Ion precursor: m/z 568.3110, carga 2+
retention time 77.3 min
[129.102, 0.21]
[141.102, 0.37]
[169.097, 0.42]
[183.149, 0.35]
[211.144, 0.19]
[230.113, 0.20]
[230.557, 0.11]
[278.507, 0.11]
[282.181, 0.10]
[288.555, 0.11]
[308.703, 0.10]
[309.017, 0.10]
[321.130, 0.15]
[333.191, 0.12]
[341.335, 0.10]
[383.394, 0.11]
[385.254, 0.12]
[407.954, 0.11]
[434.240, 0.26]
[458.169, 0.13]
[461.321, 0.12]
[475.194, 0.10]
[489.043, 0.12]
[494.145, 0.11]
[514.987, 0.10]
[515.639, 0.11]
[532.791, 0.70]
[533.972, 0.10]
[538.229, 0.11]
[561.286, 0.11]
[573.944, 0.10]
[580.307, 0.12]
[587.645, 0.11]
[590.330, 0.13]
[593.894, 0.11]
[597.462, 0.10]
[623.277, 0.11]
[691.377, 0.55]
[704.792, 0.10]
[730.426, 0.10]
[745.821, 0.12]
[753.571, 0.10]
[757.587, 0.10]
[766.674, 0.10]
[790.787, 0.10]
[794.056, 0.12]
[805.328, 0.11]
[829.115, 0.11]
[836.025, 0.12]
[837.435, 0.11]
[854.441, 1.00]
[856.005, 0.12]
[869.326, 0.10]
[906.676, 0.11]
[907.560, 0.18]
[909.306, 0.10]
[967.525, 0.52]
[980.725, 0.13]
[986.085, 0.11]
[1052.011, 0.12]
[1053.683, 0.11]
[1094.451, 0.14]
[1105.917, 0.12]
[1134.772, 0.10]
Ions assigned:
333.191 → y_2 +WK
434.240 → y_3 +T
590.330 → y_5 +GV
691.377 → y_6 +T
854.441 → y_7 +Y
967.525 → y_8 +L
532.791 → y_9^2 +P
169.097 → b_2 +AP
282.181 → b_3 +L
129.102 → y_1-H2O
141.102 → a_2
Best match: APLYTGVTWK, probability 0.99
Modified residues: none | Elemental formula: C55H82N12O14 | Theoretical neutral mass: 1134.6073 Da | Mass error: +0.1 ppm | Bonds covered: 7 of 9 | Protein match: ATP-dependent Clp protease proteolytic subunit (CHLRE_14g619100v5, A0A2K3CXW8) | Species: Chlamydomonas reinhardtii | Observed mass: 1134.607 Da

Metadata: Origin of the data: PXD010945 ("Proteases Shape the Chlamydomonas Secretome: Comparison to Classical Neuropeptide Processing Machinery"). The sample was obtained from Chlamydomonas reinhardtii. Sample details: material: soluble secretome of mating gametes; extract: SDS-PAGE gel slice, tryptic digest. enzyme=trypsin. Instrument for these spectra: Orbitrap Fusion.